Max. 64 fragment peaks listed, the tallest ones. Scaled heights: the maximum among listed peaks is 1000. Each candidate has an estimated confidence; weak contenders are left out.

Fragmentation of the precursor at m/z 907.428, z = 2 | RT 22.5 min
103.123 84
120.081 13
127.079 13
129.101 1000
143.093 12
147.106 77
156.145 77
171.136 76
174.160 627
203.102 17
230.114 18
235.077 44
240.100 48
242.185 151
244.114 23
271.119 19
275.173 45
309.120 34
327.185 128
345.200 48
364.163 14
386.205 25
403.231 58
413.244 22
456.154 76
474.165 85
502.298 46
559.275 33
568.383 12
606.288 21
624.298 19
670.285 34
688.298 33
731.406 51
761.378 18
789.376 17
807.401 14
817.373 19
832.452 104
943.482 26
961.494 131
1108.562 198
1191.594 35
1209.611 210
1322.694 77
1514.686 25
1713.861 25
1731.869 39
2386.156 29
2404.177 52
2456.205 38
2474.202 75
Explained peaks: 275.173 [y3] | 403.231 [y4] | 502.298 [y5] | 731.406 [y7] | 832.452 [y8] | 961.494 [y9] | 1108.562 [y10] | 1209.611 [y11] | 1322.694 [y12] | 129.101 [y1-H2O] | 386.205 [y4-NH3] | 943.482 [y9-H2O] | 1191.594 [y11-H2O] | 240.100 [b2-H2O] | 474.165 [b4-H2O] | 688.298 [b6-H2O] | 789.376 [b7-CH4SO] | 230.114 [a2] | 120.081 [Imm-F]
Ranked matches:
1. EQSM(+15.99)LTFETTQVQGAK | 90%
Mods: oxidation on M4 | Molecular formula: C76H124N20O29S | Intensity explained: 53% | Backbone bonds with an ion: 9 of 15 | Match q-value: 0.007 | Measured neutral mass: 1812.841 Da | Stretches of unproven order: E1-M4, T10-Q11, G14-K16

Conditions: Enzyme: trypsin.